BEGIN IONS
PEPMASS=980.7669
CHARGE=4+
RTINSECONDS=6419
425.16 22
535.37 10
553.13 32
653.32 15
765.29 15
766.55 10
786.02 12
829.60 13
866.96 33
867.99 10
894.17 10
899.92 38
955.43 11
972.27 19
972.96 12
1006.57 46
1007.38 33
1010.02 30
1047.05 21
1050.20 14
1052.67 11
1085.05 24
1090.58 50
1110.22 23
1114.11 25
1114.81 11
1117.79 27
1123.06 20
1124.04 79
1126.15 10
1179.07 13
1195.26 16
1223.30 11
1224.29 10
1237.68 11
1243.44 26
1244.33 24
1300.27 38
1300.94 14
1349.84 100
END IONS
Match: (tmt)-LSGLTSTLPDTVLSHLFSQEELVNNTELVQSYR
Certainty: 0.90
Modified residues: a TMT 6/10/11-plex tag on the N-terminus
Theoretical neutral mass: 3919.0418 Da
Error: -0.8 ppm
Matched intensity: 27%
Bonds covered: 11 of 32
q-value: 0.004
Protein match: Protein NDRG4 (Ndrg4, Q8BTG7)
Taxon: Mus musculus
Order not fixed by the main ion series: L1-H15, L16-F17, L22-V23, N24-T26, L28-V29, S31-R33
Annotated peaks: 425.16 -> y(3), 553.13 -> y(4), 765.29 -> y(6), 894.17 -> y(7), 1223.30 -> y(10), 955.43 -> y(16)^2+, 1085.05 -> y(18)^2+, 1006.57 -> b(17)^2+, 1050.20 -> b(18)^2+, 1114.11 -> b(19)^2+, 1179.07 -> b(20)^2+, 1243.44 -> b(21)^2+, 1224.29 -> y(10) iso1

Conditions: This sample is of Mus musculus origin. Digestion: trypsin. Fragmentation: CID. Fragment masses are of low resolution, good to about 0.5 m/z.